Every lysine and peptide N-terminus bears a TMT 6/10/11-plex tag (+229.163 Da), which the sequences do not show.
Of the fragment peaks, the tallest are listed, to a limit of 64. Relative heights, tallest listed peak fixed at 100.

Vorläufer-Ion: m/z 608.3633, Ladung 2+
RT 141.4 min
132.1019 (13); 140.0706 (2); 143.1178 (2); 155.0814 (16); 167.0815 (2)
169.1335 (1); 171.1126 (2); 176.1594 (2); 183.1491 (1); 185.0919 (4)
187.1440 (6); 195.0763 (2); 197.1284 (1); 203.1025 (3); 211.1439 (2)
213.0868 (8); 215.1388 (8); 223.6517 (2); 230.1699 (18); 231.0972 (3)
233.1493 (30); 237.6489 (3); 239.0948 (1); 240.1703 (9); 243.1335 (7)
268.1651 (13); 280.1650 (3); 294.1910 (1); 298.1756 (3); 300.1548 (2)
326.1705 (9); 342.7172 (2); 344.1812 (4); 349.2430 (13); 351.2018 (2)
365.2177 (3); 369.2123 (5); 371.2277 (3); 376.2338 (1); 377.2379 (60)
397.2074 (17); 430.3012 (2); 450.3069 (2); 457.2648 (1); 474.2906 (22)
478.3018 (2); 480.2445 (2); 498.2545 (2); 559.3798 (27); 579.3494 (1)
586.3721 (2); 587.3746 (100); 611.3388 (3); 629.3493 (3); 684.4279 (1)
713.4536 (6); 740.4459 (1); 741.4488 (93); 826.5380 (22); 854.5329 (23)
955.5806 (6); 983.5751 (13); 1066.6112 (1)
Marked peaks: 132.1019 = y1+; 233.1493 = y2+; 629.3493 = y6+; 377.2379 = b1+; 474.2906 = b2+; 587.3746 = b3+; 684.4279 = b4+; 741.4488 = b5+; 854.5329 = b6+; 983.5751 = b7+; 215.1388 = y2-H2O+; 344.1812 = y3-H2O+; 457.2648 = y4-H2O+; 611.3388 = y6-H2O+; 1066.6112 = b8-H2O+; 349.2430 = a1+; 559.3798 = a3+; 713.4536 = a5+; 826.5380 = a6+; 955.5806 = a7+; 143.1178 = int. GL-CO; 155.0814 = int. PG; 171.1126 = int. GL; 183.1491 = int. PL-CO; 203.1025 = int. ET-CO; 211.1439 = int. PL; 213.0868 = int. ET-H2O; 231.0972 = int. ET; 243.1335 = int. LE; 268.1651 = int. LPG; 300.1548 = int. GLE; 365.2177 = int. PLPG; 397.2074 = int. PGLE; 478.3018 = int. PLPGL; 498.2545 = int. PGLET; 230.1699 = intact tag
Ranking:
1. FPLPGLETL | secure
Mods: only the fixed ones
Precursor error: +0.6 ppm
Explained intensity: 88%
Backbone bonds with an ion: 8 of 8
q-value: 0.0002
Organism: Drosophila melanogaster
Order taken from the database: none

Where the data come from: The analysed material came from Drosophila melanogaster. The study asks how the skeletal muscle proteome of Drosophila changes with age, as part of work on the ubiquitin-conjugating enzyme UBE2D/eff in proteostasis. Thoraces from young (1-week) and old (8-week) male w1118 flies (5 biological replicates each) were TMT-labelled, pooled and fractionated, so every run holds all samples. Recorded for this sample: run type: fraction series; strain: w1118; material: thorax (skeletal muscle), male; mixed conditions: age 1 week and 8 weeks; fraction: 9. Proteins were digested with trypsin. Acquired on Orbitrap Fusion with HCD.